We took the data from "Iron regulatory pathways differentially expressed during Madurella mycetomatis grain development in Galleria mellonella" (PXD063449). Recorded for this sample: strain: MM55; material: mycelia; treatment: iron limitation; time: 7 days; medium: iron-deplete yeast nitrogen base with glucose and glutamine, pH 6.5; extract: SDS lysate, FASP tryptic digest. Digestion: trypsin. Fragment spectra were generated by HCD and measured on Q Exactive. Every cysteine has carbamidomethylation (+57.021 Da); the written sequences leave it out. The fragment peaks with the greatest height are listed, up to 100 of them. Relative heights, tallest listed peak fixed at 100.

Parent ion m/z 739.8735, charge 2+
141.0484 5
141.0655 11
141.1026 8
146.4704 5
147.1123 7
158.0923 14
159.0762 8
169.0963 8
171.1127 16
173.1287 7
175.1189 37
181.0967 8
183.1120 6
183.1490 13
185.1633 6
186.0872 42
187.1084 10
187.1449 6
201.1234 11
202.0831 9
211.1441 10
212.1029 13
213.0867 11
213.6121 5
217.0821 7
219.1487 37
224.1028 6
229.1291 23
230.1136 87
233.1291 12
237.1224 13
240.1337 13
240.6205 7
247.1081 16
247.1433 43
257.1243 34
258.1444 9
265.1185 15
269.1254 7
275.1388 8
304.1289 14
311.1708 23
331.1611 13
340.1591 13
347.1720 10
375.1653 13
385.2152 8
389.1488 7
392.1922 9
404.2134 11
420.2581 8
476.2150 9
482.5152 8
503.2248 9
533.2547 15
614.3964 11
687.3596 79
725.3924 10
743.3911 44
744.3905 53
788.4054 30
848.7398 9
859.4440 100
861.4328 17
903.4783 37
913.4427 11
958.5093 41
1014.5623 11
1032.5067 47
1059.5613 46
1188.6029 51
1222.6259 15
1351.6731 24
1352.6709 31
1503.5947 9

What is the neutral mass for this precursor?
The neutral mass is 1477.732 Da, from (m/z − 1.00728) × 2.

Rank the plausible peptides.
AGGAYTVATPAAAAMR
Est. probability: 99%

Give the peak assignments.
175.12 y1+ +R; 687.36 y7+; 788.41 y8+ +T; 859.44 y9+ +A; 958.51 y10+ +V; 1059.56 y11+ +T; 1222.63 y12+ +Y; 186.09 b3+ +AGG; 257.12 b4+ +A; 503.22 b6-H2O+; 158.09 a3+; 229.13 a4+; 240.13 internal-PAA; 311.17 internal-PAAA

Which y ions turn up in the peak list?
y1, y7, y8, y9, y10, y11 and y12.

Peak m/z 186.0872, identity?
Ion b3+ is the peak at m/z 186.0872: the first 3 residues (AGG), charge 1+.

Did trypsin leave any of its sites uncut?
It has none.

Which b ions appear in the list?
b3 and b4.